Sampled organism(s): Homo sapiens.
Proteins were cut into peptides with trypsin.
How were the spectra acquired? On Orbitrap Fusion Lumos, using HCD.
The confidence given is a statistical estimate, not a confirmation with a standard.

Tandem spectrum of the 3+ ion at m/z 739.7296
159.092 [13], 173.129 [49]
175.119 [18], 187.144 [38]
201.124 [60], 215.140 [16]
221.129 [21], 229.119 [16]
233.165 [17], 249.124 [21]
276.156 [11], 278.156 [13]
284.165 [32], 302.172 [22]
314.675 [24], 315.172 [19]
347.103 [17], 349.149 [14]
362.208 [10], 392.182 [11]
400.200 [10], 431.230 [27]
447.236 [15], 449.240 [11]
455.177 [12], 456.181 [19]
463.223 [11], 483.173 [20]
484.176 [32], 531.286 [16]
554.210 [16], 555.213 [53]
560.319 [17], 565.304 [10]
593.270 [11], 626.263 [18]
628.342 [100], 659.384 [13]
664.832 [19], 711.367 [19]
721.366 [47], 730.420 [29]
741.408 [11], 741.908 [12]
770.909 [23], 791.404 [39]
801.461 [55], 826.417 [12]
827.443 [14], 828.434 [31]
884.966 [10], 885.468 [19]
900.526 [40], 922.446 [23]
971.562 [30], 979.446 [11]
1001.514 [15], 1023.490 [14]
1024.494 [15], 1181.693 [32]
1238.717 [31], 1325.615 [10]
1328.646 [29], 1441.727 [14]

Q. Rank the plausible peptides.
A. SITFLC[Propionamide]GDAGPLAVAAVLYHK
Match probability: 0.90
Other contenders: none in contention

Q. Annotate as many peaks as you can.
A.
173.129  a2
201.124  b2
284.165  b3-H2O
302.172  b3
347.103  C[Propionamide]GD internal
362.208  ITF internal
431.230  b4-H2O
447.236  y3
449.240  b4
560.319  y4
659.384  y5
730.420  y6
741.408  y15++
741.908  y15++ isotope
801.461  y7
828.434  y16++
884.966  y17++
885.468  y17++ isotope
900.526  y8
971.562  y9
979.446  b9
1181.693  y11
1238.717  y12

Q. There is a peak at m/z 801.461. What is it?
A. The peak at m/z 801.461 is the ion y7, which here means the last 7 residues (AAVLYHK), charge 1+.